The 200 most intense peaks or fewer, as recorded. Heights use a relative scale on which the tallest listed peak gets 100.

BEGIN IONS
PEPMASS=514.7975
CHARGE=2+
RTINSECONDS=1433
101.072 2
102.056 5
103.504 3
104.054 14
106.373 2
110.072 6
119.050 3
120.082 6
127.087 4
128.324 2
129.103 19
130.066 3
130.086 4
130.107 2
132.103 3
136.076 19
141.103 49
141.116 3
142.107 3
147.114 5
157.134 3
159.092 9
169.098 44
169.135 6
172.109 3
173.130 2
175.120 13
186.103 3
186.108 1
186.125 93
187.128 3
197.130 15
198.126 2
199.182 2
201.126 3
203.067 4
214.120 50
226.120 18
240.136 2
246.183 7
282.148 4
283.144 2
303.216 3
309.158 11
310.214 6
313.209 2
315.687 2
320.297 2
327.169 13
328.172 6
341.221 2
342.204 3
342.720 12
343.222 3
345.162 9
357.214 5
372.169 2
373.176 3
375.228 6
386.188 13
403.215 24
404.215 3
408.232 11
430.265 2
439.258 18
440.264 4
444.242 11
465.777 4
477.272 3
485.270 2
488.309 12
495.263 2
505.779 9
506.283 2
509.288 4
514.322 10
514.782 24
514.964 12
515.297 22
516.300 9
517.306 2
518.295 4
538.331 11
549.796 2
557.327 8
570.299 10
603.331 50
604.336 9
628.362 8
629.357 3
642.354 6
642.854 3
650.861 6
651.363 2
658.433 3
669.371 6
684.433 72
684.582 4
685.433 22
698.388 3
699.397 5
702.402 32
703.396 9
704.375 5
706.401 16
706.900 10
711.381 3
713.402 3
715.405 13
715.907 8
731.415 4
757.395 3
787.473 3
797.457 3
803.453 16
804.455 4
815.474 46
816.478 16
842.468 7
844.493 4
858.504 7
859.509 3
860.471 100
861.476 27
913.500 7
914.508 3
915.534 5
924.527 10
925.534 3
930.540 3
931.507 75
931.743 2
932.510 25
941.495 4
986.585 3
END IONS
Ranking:
- NVMPVLEVK (confident)
Mods: none
Elemental formula: C46H81N11O13S
Mass error: +6.6 ppm
Cleavages seen: 6 of 8
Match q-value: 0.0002
Species: Acididesulfobacillus acetoxydans
Stretches of unproven order: N1-V2, P4-V5
Fragment assignments:
147.11: y1
246.18: y2
375.23: y3
488.31: y4
684.43: y6
342.72: y6++
815.47: y7
214.12: b2
345.16: b3
129.10: y1-H2O
130.09: y1-NH3
357.21: y3-H2O
797.46: y7-H2O
186.13: a2
310.21: PVL internal
328.17: VMP internal
342.20: VLE internal
439.26: PVLE internal
102.06: imm. E
104.05: imm. M
130.11: y1-H2O M+1
187.13: a2 M+1
343.22: y6++ M+1
440.26: PVLE internal M+1
685.43: y6 M+1
816.48: y7 M+1
Another precursor seems to contribute: RVGMIAAIERGEKI (3+, m/z 514.97): y1 132.10, b4 444.24, b5 557.33, b6 628.36, b7 699.40, y7 844.49, y8 915.53

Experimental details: Sample species: Acididesulfobacillus acetoxydans. Sample conditions: strain: DSM 29876; material: cells; medium: anoxic basal medium with glycerol and yeast extract; time: mid-exponential phase; treatment: nitrate as electron acceptor (20 mM nitrate). Digestion: trypsin. The peptide ions were fragmented by HCD; the mass spectrometer was Orbitrap Exploris 480.